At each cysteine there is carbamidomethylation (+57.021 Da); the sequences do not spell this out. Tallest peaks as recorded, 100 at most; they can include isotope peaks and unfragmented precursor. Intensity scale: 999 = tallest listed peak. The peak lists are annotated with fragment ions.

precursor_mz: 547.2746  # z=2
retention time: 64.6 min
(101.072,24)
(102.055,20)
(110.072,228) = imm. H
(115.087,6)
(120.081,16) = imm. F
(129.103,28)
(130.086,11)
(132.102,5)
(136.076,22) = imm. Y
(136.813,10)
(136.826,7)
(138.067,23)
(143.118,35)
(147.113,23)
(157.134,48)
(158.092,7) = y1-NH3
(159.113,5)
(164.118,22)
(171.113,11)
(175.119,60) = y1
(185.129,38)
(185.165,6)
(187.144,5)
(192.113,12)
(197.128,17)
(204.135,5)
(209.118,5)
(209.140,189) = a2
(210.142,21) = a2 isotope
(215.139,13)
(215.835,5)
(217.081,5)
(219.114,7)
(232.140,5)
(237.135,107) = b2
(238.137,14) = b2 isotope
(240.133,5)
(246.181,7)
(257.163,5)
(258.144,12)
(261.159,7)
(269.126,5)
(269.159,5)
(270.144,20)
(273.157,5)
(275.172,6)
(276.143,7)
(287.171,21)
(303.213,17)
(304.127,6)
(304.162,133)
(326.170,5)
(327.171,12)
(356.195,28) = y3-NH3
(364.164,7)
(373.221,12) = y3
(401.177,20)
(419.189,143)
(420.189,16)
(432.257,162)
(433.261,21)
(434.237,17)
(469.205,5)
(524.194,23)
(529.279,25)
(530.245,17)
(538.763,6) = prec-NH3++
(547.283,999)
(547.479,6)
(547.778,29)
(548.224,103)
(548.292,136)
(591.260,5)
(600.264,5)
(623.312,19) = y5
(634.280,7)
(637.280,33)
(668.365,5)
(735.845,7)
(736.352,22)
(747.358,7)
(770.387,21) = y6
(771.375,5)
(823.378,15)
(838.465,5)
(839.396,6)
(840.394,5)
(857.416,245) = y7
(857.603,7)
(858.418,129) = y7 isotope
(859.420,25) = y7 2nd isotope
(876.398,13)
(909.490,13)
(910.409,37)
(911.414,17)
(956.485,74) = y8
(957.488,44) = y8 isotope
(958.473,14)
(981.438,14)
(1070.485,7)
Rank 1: HVSFSYPTR
Assignment confidence: secure, 99%
Alternatives: n/a
PTMs: none
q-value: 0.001
Protein: Mitochondrial potassium channel ATP-binding subunit (ABCB8, A0A8V1AF39)
Protein's organism: Gallus gallus
Precursor neutral mass: 1092.535 Da

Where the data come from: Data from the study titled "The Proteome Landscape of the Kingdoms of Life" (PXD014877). The sample: organism: Gallus gallus; fraction: high-pH fraction 7. Digestion protease: trypsin. Spectra were acquired by HCD fragmentation; the instrument was Q Exactive.